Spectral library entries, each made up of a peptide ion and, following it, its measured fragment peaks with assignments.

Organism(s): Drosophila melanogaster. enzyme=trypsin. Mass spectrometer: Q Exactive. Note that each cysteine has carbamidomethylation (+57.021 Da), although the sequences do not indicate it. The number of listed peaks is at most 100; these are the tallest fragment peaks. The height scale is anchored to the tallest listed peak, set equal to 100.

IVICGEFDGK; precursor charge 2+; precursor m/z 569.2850
- m/z:101.071 intensity:3
- m/z:102.055 intensity:5 ion:immonium E
- m/z:110.071 intensity:19
- m/z:120.081 intensity:16 ion:immonium F
- m/z:125.107 intensity:10
- m/z:126.091 intensity:24
- m/z:128.107 intensity:3
- m/z:129.102 intensity:39 ion:y1-18
- m/z:130.086 intensity:8 ion:y1-17
- m/z:133.043 intensity:4 ion:immonium C(cam)
- m/z:136.076 intensity:13
- m/z:143.117 intensity:11
- m/z:147.113 intensity:9 ion:y1
- m/z:155.118 intensity:4
- m/z:159.091 intensity:3
- m/z:162.918 intensity:2
- m/z:171.076 intensity:2
- m/z:171.113 intensity:14
- m/z:171.711 intensity:3
- m/z:175.119 intensity:15
- m/z:182.128 intensity:3
- m/z:183.114 intensity:3
- m/z:183.149 intensity:5
- m/z:185.092 intensity:6
- m/z:185.164 intensity:73 ion:a2
- m/z:187.108 intensity:4 ion:y2-17
- m/z:199.181 intensity:4
- m/z:201.123 intensity:3
- m/z:204.135 intensity:14 ion:y2
- m/z:211.144 intensity:2
- m/z:213.086 intensity:23
- m/z:213.159 intensity:39 ion:b2
- m/z:215.138 intensity:3
- m/z:221.128 intensity:17
- m/z:232.140 intensity:22
- m/z:249.123 intensity:6
- m/z:261.972 intensity:15
- m/z:274.122 intensity:7
- m/z:284.161 intensity:3
- m/z:288.202 intensity:3
- m/z:312.153 intensity:6
- m/z:319.160 intensity:3 ion:y3
- m/z:333.010 intensity:5
- m/z:347.101 intensity:10 ion:CGE internal
- m/z:365.258 intensity:4
- m/z:454.251 intensity:4
- m/z:466.224 intensity:6 ion:y4
- m/z:474.270 intensity:7
- m/z:476.029 intensity:4
- m/z:486.829 intensity:4
- m/z:492.292 intensity:4
- m/z:538.776 intensity:5
- m/z:549.223 intensity:4
- m/z:603.305 intensity:4
- m/z:609.191 intensity:4
- m/z:643.297 intensity:4
- m/z:652.289 intensity:39 ion:y6
- m/z:702.369 intensity:6
- m/z:703.380 intensity:21
- m/z:709.186 intensity:5
- m/z:726.325 intensity:7
- m/z:756.384 intensity:6
- m/z:771.379 intensity:11
- m/z:812.322 intensity:46 ion:y7
- m/z:817.399 intensity:10
- m/z:818.404 intensity:41
- m/z:825.392 intensity:8
- m/z:869.484 intensity:7
- m/z:925.405 intensity:57 ion:y8
- m/z:965.477 intensity:26
- m/z:966.469 intensity:5
- m/z:1024.484 intensity:5 ion:y9
- m/z:1025.468 intensity:5
- m/z:1118.550 intensity:100
- m/z:1130.917 intensity:5
- m/z:1135.580 intensity:56
- m/z:1207.622 intensity:8
Estimated probability: 99%

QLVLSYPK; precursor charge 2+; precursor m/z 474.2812
- m/z:101.070 intensity:3 ion:a1
- m/z:102.055 intensity:23
- m/z:110.072 intensity:21
- m/z:120.081 intensity:10
- m/z:129.066 intensity:3
- m/z:130.086 intensity:11 ion:y1-17
- m/z:133.043 intensity:12
- m/z:136.076 intensity:34 ion:immonium Y
- m/z:147.112 intensity:20 ion:y1
- m/z:151.050 intensity:66
- m/z:155.081 intensity:4
- m/z:158.092 intensity:9
- m/z:173.128 intensity:3
- m/z:175.119 intensity:35
- m/z:178.064 intensity:4
- m/z:183.150 intensity:8
- m/z:185.165 intensity:10
- m/z:187.108 intensity:9
- m/z:187.144 intensity:9
- m/z:195.088 intensity:9
- m/z:196.145 intensity:15
- m/z:197.129 intensity:23
- m/z:211.144 intensity:3
- m/z:213.087 intensity:9
- m/z:213.160 intensity:7
- m/z:215.139 intensity:8
- m/z:224.139 intensity:19 ion:b2-18
- m/z:225.123 intensity:7 ion:b2-17
- m/z:226.155 intensity:13 ion:y2-18
- m/z:230.078 intensity:4
- m/z:240.170 intensity:3
- m/z:242.149 intensity:13 ion:b2
- m/z:243.133 intensity:9
- m/z:244.165 intensity:69 ion:y2
- m/z:249.160 intensity:11
- m/z:257.197 intensity:19
- m/z:259.075 intensity:5
- m/z:289.093 intensity:10
- m/z:296.197 intensity:4
- m/z:309.631 intensity:4
- m/z:317.175 intensity:11
- m/z:323.208 intensity:10 ion:b3-18
- m/z:324.190 intensity:10 ion:b3-17
- m/z:328.106 intensity:5
- m/z:338.181 intensity:12
- m/z:341.218 intensity:8 ion:b3
- m/z:361.219 intensity:21
- m/z:377.230 intensity:22
- m/z:380.104 intensity:5
- m/z:405.224 intensity:56
- m/z:407.227 intensity:17 ion:y3
- m/z:420.217 intensity:11
- m/z:427.301 intensity:21
- m/z:436.292 intensity:5 ion:b4-18
- m/z:439.228 intensity:15
- m/z:443.236 intensity:5
- m/z:465.277 intensity:93 ion:p-18^2
- m/z:471.224 intensity:22
- m/z:476.297 intensity:16
- m/z:477.241 intensity:22
- m/z:494.261 intensity:44 ion:y4
- m/z:504.292 intensity:100
- m/z:508.250 intensity:5
- m/z:523.325 intensity:5 ion:b5-18
- m/z:526.263 intensity:48
- m/z:530.752 intensity:3
- m/z:574.255 intensity:13
- m/z:585.316 intensity:4
- m/z:591.282 intensity:76
- m/z:605.336 intensity:13
- m/z:607.345 intensity:56 ion:y5
- m/z:609.299 intensity:38
- m/z:617.383 intensity:21
- m/z:618.255 intensity:14
- m/z:618.375 intensity:13
- m/z:634.332 intensity:14
- m/z:653.323 intensity:10
- m/z:668.372 intensity:13
- m/z:669.331 intensity:6
- m/z:673.293 intensity:11
- m/z:674.295 intensity:19
- m/z:686.369 intensity:5
- m/z:704.368 intensity:12
- m/z:706.414 intensity:49 ion:y6
- m/z:713.356 intensity:4
- m/z:717.326 intensity:4
- m/z:720.333 intensity:12
- m/z:721.325 intensity:10
- m/z:730.414 intensity:3
- m/z:738.336 intensity:33
- m/z:746.422 intensity:10
- m/z:784.334 intensity:7
- m/z:794.365 intensity:92
- m/z:797.361 intensity:3
- m/z:802.337 intensity:15
- m/z:804.349 intensity:5
- m/z:813.397 intensity:4
- m/z:819.495 intensity:4 ion:y7
- m/z:851.415 intensity:13
- m/z:916.413 intensity:4
Estimated probability: 99%

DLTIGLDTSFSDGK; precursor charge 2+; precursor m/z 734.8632
- m/z:102.056 intensity:4
- m/z:104.053 intensity:18
- m/z:110.072 intensity:6
- m/z:112.087 intensity:5
- m/z:114.055 intensity:4
- m/z:120.081 intensity:19 ion:immonium F
- m/z:126.502 intensity:3
- m/z:129.103 intensity:17 ion:y1-18
- m/z:130.086 intensity:4 ion:y1-17
- m/z:130.302 intensity:4
- m/z:130.919 intensity:3
- m/z:136.076 intensity:53
- m/z:143.118 intensity:5
- m/z:145.455 intensity:4
- m/z:147.113 intensity:8 ion:y1
- m/z:158.093 intensity:4
- m/z:163.051 intensity:7
- m/z:169.134 intensity:5
- m/z:171.113 intensity:7
- m/z:173.092 intensity:4
- m/z:175.120 intensity:9
- m/z:183.150 intensity:6
- m/z:187.144 intensity:14
- m/z:197.130 intensity:5
- m/z:201.124 intensity:40 ion:a2
- m/z:204.135 intensity:8 ion:y2
- m/z:211.145 intensity:8
- m/z:215.139 intensity:6
- m/z:229.119 intensity:33 ion:b2
- m/z:233.166 intensity:5
- m/z:261.159 intensity:6
- m/z:272.237 intensity:4
- m/z:312.156 intensity:41 ion:b3-18
- m/z:316.654 intensity:4
- m/z:317.176 intensity:9
- m/z:319.170 intensity:27
- m/z:330.166 intensity:23 ion:b3
- m/z:333.194 intensity:5
- m/z:369.177 intensity:5
- m/z:373.156 intensity:6
- m/z:392.154 intensity:16
- m/z:397.248 intensity:7
- m/z:425.242 intensity:8 ion:b4-18
- m/z:440.071 intensity:5
- m/z:458.240 intensity:9
- m/z:463.192 intensity:8
- m/z:486.239 intensity:17
- m/z:518.034 intensity:5
- m/z:526.205 intensity:8
- m/z:536.257 intensity:5
- m/z:543.265 intensity:7
- m/z:614.292 intensity:5
- m/z:617.281 intensity:15
- m/z:632.300 intensity:90
- m/z:673.626 intensity:6
- m/z:730.352 intensity:9
- m/z:741.343 intensity:10 ion:y7
- m/z:795.369 intensity:18
- m/z:852.381 intensity:90
- m/z:856.358 intensity:12
- m/z:865.959 intensity:2
- m/z:889.463 intensity:10
- m/z:965.467 intensity:11
- m/z:966.451 intensity:9
- m/z:969.453 intensity:8 ion:y9
- m/z:988.518 intensity:7
- m/z:1026.477 intensity:100 ion:y10
- m/z:1085.512 intensity:9
- m/z:1097.485 intensity:8
- m/z:1139.542 intensity:13
- m/z:1140.563 intensity:7
- m/z:1729.908 intensity:32
Estimated probability: 99%